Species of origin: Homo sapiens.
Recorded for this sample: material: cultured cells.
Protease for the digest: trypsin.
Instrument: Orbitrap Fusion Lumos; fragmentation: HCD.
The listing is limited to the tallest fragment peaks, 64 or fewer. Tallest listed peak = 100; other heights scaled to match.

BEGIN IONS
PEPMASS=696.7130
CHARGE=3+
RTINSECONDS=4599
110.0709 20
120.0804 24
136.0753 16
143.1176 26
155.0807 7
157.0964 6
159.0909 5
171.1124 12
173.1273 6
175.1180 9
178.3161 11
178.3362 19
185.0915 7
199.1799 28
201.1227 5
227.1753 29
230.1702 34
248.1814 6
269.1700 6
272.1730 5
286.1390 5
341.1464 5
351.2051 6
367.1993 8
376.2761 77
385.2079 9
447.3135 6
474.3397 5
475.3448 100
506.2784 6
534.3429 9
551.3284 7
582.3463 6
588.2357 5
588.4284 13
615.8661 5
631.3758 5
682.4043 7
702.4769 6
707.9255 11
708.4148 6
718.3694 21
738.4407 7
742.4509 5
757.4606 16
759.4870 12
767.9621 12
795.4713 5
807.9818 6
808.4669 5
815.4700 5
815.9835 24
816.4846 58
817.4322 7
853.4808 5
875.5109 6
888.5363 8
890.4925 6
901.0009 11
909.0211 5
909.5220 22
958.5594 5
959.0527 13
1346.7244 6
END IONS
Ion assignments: 376.28 y1+ +K[TMT6plex]; 475.34 y2+ +V; 588.43 y3+ +I; 702.48 y4+ +N; 759.49 y5+ +G; 888.54 y6+ +E; 1346.72 y10+; 817.43 y13++ +SLS; 227.18 b2+ +IL; 199.18 a2+; 286.14 internal SPT; 385.21 internal PSLS; 588.24 internal PTMEE; 230.17 intact tag
Proposed sequence: ILMPSLSPTMEEGNIVK[TMT6plex]
Reliability: very strong
Modified residues: a TMT 6/10/11-plex tag on K17 | Molecular formula: C89[13C]4H159N20[15N]O28S2 | Monoisotopic mass: 2087.1209 Da | Precursor mass error: -1.8 ppm | Share of listed intensity explained: 40% | Backbone bonds with an ion: 9 of 16 | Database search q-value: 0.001 | Protein's organism: Homo sapiens